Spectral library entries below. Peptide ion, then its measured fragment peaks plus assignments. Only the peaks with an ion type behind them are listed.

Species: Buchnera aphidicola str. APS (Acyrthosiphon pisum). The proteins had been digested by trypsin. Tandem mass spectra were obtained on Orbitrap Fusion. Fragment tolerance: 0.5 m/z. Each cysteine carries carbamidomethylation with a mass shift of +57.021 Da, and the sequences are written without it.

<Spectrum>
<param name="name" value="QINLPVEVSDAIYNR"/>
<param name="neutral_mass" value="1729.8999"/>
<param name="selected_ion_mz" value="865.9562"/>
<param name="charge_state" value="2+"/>
<mz>136.05 175.17 214.20 225.12 242.19 289.19 338.22 339.16 356.19 357.14 452.22 469.35 636.44 733.50 838.52 839.47 857.21 937.53 1066.67 1165.66 1245.69 1262.75 1263.72 1375.88 1489.92</mz>
<i>0.11 0.10 0.25 0.06 0.15 0.05 0.14 0.25 0.29 0.06 0.16 0.07 0.21 0.06 0.12 0.06 0.15 0.07 0.15 0.07 0.06 1.00 0.23 0.06 0.13</i>
<annotation>"immonium Y" "y(1)" "a(2)" "b(2)-NH3" "b(2)" "y(2)" "b(3)-H2O" "b(3)-NH3" "b(3)" "b(3) 13C" "y(3)" "b(4)" "y(5)" "y(6)-H2O" "y(7)" "y(7) 13C" "precursor-H2O++" "y(8)" "y(9)" "y(10)" "y(11)-NH3" "y(11)" "y(11) 13C" "y(12)" "y(13)"</annotation>
</Spectrum>
Match probability: 99%

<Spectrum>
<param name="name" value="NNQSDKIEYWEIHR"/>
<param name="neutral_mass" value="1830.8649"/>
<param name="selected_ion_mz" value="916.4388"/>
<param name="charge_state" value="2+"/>
<mz>175.22 229.09 312.11 425.38 542.37 800.42 802.59 903.46 907.54 1032.65 1033.70 1145.74 1146.64 1273.68 1388.80 1475.88</mz>
<i>0.68 0.29 0.40 0.25 0.44 0.41 0.28 0.39 0.62 1.00 0.31 0.55 0.46 0.35 0.25 0.42</i>
<annotation>"y(1)" "b(2)" "y(2)" "y(3)" "b(5)-NH3" "b(7)" "y(12)++" "y(6)" "precursor-H2O++" "y(7)" "y(7) 13C" "y(8)" "y(8) 13C" "y(9)" "y(10)" "y(11)"</annotation>
</Spectrum>
Match probability: 99%

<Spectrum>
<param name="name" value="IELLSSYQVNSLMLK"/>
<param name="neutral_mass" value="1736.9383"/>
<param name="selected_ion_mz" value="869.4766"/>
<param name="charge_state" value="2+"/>
<mz>129.06 136.12 147.11 215.15 242.24 243.10 356.22 643.44 705.46 706.55 804.56 860.82 932.40 1095.74 1182.77 1269.80 1270.93</mz>
<i>0.21 0.16 0.16 0.22 0.18 1.00 0.52 0.14 0.45 0.12 0.14 0.17 0.21 0.16 0.30 0.52 0.19</i>
<annotation>"y(1)-H2O" "immonium Y" "y(1)" "a(2)" "y(2)-H2O" "b(2)" "b(3)" "b(6)" "y(6)" "y(6) 13C" "y(7)" "precursor-H2O++" "y(8)" "y(9)" "y(10)" "y(11)" "y(11) 13C"</annotation>
</Spectrum>
Match probability: 99%

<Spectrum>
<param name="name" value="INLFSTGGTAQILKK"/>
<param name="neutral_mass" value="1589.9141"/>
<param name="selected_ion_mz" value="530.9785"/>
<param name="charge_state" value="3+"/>
<mz>120.02 129.12 147.09 200.14 228.16 275.23 287.10 341.23 388.45 458.65 552.52 625.94 682.48 915.70 1103.81</mz>
<i>1.00 0.54 0.27 0.37 0.60 0.24 0.22 0.30 0.26 0.26 0.35 0.53 0.25 0.32 0.35</i>
<annotation>"immonium F" "y(1)-H2O" "y(1)" "a(2)" "b(2)" "y(2)" "y(8)+++" "b(3)" "y(3)" "y(9)++" "y(11)++" "y(12)++" "y(13)++ or y(6)-H2O" "y(9)" "y(11)"</annotation>
</Spectrum>
Match probability: 99%

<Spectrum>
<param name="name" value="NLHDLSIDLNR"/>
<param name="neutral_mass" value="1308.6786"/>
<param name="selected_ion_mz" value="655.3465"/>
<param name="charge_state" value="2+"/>
<mz>110.19 157.16 175.10 200.19 228.35 348.22 365.34 402.32 463.23 480.22 517.25 541.78 630.39 717.49 718.51 830.61 831.62 945.56 946.53 1082.59 1083.73</mz>
<i>0.13 0.10 0.19 0.24 0.13 0.10 0.19 0.30 0.10 0.11 0.16 1.00 0.12 0.39 0.21 0.46 0.16 0.74 0.21 0.25 0.10</i>
<annotation>"immonium H" "y(1)-H2O" "y(1)" "a(2)" "b(2)" "b(3)-NH3" "b(3)" "y(3)" "b(4)-NH3" "b(4)" "y(4)" "y(9)++" "y(5)" "y(6)" "y(6) 13C" "y(7)" "y(7) 13C" "y(8)" "y(8) 13C" "y(9)" "y(9) 13C"</annotation>
</Spectrum>
Match probability: 99%